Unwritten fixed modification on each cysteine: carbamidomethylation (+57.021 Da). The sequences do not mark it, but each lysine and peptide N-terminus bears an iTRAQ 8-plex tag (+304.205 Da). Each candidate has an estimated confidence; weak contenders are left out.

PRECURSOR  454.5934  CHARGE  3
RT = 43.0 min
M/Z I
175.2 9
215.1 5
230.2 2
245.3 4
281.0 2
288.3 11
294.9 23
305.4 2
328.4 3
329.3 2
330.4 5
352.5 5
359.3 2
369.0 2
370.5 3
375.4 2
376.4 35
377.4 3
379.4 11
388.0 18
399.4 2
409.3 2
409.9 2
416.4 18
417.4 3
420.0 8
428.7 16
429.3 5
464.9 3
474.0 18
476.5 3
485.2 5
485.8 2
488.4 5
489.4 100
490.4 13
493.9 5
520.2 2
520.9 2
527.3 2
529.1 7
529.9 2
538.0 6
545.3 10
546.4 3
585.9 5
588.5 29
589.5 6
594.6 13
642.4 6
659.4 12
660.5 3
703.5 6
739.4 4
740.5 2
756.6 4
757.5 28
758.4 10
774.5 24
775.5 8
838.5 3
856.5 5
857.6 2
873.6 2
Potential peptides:
1. ALVDNEQLR	99%
Molecular formula: C51[13C]7H100N17[15N]O19
Precursor neutral mass: 1360.758 Da
Order not shown by the fragments: none
Peak annotations: 175.2 (y1), 288.3 (y2), 416.4 (y3), 545.3 (y4), 659.4 (y5), 330.4 (y5++), 774.5 (y6), 388.0 (y6++), 873.6 (y7), 493.9 (y8++), 376.4 (b1), 489.4 (b2), 588.5 (b3), 294.9 (b3++), 703.5 (b4), 474.0 (b6++), 538.0 (b7++), 594.6 (b8++), 642.4 (y5-NH3), 757.5 (y6-NH3), 856.5 (y7-NH3), 377.4 (b1 M+1), 417.4 (y3 M+1), 490.4 (b2 M+1), 546.4 (y4 M+1), 589.5 (b3 M+1), 660.5 (y5 M+1), 758.4 (y6-NH3 M+1), 775.5 (y6 M+1), 857.6 (y7-NH3 M+1)

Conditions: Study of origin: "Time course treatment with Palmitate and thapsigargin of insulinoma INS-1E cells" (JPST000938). Sample source (organism): Rattus rattus. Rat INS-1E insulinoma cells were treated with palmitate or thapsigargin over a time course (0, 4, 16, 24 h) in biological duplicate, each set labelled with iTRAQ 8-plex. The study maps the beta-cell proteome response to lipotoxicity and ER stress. The sample: material: INS-1E insulinoma cells; strain: INS-1E. Peptides were generated by digestion with trypsin. Note that the data were acquired on LTQ Orbitrap Velos with CID fragmentation. Fragments were measured at unit resolution, so match them within 0.5 m/z.